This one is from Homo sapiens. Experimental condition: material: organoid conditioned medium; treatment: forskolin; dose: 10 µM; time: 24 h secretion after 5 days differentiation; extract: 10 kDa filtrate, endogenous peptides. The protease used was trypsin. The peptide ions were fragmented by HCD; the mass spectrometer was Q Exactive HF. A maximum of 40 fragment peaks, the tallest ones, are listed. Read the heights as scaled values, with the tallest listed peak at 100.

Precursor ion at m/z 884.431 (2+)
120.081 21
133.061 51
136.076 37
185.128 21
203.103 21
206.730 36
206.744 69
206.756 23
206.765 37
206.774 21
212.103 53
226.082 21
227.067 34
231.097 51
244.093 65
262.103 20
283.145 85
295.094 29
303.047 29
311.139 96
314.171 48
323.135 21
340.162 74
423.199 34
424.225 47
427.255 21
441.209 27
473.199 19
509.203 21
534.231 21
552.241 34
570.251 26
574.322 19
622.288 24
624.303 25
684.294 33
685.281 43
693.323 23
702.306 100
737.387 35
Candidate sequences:
1) YFLAELLSEPNQTEN, probability 99%
PTMs: none
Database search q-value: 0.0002
Protein: Somatostatin (SST, P61278)
Protein positions: 51-65
Stretches of unproven order: Y1-F2, A4-E5, L7-E9, P10-T13
Annotation:
  120.081 imm. F
  133.061 y1
  136.076 imm. Y
  185.128 internal-LA
  203.103 internal-TE-CO
  212.103 internal-PN
  231.097 internal-TE
  244.093 y2-H2O
  262.103 y2
  283.145 a2
  311.139 b2
  314.171 internal-LAE
  340.162 internal-PNQ
  424.225 b3
  427.255 internal-LAEL
  441.209 internal-PNQT
  473.199 y4-H2O
  570.251 internal-PNQTE
  624.303 b5
  684.294 y6-H2O
  685.281 y6-NH3
  702.306 y6
  737.387 b6